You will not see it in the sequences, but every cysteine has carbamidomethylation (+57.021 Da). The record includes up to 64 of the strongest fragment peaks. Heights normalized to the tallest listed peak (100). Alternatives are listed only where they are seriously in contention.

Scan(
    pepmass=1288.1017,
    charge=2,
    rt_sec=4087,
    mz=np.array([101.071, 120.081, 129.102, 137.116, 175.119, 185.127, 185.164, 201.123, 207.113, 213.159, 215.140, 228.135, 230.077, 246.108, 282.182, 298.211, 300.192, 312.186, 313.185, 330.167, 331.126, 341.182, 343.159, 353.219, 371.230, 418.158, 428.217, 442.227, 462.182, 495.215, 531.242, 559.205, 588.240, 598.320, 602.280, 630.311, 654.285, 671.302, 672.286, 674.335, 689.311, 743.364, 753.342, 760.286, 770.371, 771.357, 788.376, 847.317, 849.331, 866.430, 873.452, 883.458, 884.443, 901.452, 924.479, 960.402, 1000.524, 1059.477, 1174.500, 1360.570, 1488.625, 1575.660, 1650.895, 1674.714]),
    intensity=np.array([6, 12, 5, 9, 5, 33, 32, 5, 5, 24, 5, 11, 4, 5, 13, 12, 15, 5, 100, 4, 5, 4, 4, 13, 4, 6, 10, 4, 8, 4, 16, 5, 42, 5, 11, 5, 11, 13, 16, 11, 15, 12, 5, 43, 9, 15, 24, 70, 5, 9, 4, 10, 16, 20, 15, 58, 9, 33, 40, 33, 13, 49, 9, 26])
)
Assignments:
101.071,immonium Q
185.127,y1
185.164,a2
201.123,internal-LS
213.159,b2
228.135,internal-NI
230.077,internal-DN
246.108,internal-SAS
282.182,b3-H2O
300.192,b3
313.185,y2
331.126,internal-TDN
343.159,internal-DNI
353.219,b4-H2O
371.230,b4
418.158,internal-STDN
428.217,y3
442.227,internal-DNIV
588.240,y4
672.286,y11-NH3++
674.335,b7
760.286,y6
770.371,b8-H2O
771.357,b8-NH3
788.376,b8
847.317,y7
883.458,b9-H2O
884.443,b9-NH3
901.452,b9
960.402,y8
1000.524,b10
1059.477,y9
1174.500,y10
1360.570,y11
1488.625,y12
1575.660,y13
1674.714,y14
Candidate sequences:
* LVSASTDNIVSQWDVLSGDCDQR(+10), probability 99%
Mods: a heavy SILAC label on R23 | Calculated mass: 2574.1896 Da | Precursor mass error: -0.3 ppm | Share of listed intensity explained: 79% | Backbone bonds with an ion: 18 of 22 | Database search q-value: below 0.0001 | Organism: Homo sapiens | Order not shown by the fragments: L1-V2, S5-D7, G18-D19

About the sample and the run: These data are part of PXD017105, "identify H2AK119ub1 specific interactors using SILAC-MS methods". The sample was taken from Homo sapiens. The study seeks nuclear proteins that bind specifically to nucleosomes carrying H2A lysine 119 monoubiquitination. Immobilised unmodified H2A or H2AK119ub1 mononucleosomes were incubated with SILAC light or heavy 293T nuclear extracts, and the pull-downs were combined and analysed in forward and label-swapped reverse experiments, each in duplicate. Sample conditions: strain: HEK293T; material: nuclear extract pull-down; extract: mononucleosome pull-down, in-gel digest; bait: H2AK119ub1 mononucleosome and unmodified H2A mononucleosome mixed. The protease used was trypsin. The measurements used Q Exactive as the mass spectrometer and HCD for fragmentation.